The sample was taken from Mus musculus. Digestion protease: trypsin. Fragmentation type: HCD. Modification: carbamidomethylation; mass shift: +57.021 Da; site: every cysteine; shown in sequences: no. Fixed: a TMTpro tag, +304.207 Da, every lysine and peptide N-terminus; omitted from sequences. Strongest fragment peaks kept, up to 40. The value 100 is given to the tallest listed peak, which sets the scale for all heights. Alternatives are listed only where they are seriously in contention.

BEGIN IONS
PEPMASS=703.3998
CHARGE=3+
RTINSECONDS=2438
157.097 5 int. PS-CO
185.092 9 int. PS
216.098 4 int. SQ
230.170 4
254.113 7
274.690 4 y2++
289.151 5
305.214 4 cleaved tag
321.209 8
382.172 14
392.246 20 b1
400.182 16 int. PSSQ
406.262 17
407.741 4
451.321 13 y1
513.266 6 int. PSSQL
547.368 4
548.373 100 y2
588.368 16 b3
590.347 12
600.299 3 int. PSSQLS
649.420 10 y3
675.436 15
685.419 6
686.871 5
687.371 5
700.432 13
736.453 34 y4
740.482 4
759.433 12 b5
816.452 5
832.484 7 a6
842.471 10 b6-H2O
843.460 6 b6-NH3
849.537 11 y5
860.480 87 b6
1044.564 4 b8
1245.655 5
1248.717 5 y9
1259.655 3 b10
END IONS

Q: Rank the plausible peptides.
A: SPVNGTPSSQLSTPK
ID confidence: 0.99